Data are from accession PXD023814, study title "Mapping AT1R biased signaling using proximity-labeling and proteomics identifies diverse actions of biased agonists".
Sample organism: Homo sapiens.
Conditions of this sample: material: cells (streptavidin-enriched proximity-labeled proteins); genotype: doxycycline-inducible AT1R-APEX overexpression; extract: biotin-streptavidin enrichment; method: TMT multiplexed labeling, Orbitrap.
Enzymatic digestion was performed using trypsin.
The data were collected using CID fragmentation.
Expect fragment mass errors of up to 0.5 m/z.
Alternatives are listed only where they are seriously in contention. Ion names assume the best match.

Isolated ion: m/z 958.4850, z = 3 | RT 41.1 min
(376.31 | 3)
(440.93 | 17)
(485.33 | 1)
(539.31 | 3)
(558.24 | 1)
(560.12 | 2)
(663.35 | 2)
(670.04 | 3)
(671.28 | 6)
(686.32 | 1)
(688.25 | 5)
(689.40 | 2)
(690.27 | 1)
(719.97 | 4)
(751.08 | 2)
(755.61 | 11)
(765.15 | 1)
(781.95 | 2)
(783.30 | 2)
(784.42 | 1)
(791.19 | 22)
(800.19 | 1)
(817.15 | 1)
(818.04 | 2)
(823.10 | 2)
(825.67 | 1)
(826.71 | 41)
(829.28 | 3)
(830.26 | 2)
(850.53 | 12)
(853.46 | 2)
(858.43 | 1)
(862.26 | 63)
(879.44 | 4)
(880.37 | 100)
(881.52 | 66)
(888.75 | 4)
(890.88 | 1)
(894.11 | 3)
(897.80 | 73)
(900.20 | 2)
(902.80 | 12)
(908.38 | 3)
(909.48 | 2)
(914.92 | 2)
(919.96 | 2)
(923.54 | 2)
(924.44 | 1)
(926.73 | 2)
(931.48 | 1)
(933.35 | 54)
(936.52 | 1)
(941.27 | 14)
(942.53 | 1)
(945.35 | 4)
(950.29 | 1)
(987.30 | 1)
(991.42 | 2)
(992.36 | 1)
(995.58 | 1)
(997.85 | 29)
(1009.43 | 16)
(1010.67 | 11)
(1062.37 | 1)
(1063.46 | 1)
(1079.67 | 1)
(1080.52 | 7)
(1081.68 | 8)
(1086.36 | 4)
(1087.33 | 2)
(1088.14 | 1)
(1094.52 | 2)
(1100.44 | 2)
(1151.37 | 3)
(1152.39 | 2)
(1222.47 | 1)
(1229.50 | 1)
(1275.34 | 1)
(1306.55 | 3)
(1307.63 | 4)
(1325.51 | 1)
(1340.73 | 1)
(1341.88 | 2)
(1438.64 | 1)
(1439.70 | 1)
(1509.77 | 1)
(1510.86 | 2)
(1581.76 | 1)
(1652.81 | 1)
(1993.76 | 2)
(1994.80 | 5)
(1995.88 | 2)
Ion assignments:
ion	m/z
y1 +K[+229.1629]	376.31
y2 +Y	539.31
y4 +PF	783.30
y5 +P	880.37
y5 2+	440.93
y6 +E	1009.43
y7 +A	1080.52
b7	688.25
b11	1086.36
b14 +PAA	1325.51
b15 +L	1438.64
b15 2+	719.97
b16 2+ +A	755.61
b17 2+ +A	791.19
b18 2+ +A	826.71
b19 2+ +A	862.26
b20 2+ +A	897.80
b21 2+ +A	933.35
b22 2+ +E	997.85
b24 2+ +PP	1094.52
y6-H2O	991.42
b7-NH3	671.28
b7 iso1	689.40
y5 iso1	881.52
y6-H2O iso1	992.36
b11 iso1	1087.33
b15 iso1	1439.70
Best match: C[+57.0215]GTLGAQPDGEPAALAAAAAAEPPFYK[+229.1629] [confident]
Modified residues: carbamidomethylation on C1 and a TMT 6/10/11-plex tag on K27 | Molecular formula: C125[13C]4H198N31[15N]O40S | Bond coverage: 15 of 26 | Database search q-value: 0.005 | Source protein: Insulin receptor substrate 4 (IRS4, O14654) | Position in protein: 206-232